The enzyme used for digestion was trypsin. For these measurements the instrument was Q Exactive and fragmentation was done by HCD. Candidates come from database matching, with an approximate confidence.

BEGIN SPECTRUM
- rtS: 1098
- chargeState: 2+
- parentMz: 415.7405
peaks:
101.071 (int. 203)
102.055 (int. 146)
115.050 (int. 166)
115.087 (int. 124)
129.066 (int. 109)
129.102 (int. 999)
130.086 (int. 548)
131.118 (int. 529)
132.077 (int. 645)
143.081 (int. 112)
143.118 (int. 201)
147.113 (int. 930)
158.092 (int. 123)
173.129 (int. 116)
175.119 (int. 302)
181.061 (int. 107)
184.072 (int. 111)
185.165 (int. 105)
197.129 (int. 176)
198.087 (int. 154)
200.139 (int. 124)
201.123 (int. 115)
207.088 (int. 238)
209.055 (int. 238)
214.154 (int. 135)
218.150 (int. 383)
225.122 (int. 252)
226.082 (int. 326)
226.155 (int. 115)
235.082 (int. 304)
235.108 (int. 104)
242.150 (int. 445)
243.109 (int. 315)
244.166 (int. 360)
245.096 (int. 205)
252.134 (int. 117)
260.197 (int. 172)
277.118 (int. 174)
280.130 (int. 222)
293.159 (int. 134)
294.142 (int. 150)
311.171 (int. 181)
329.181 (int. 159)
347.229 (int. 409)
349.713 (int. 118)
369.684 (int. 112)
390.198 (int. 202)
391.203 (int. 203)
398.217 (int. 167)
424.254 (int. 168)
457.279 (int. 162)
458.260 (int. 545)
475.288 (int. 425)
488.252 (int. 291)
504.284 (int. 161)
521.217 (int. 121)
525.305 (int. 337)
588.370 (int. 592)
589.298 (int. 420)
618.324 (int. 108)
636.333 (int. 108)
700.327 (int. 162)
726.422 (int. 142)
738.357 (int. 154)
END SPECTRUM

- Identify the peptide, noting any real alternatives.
  1) NQIQSLK | 0.99

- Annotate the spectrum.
  101.07  imm. Q
129.10  y1-H2O
130.09  y1-NH3
147.11  y1
226.08  b2-NH3
243.11  b2
260.20  y2
311.17  int IQS-H2O
329.18  int IQS
347.23  y3
349.71  y6-H2O++
457.28  y4-H2O
458.26  y4-NH3
475.29  y4
588.37  y5

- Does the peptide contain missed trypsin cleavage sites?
  There are none.

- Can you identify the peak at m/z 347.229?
  At m/z 347.229 the ion is y3, which denotes the last 3 residues (SLK), charge 1+.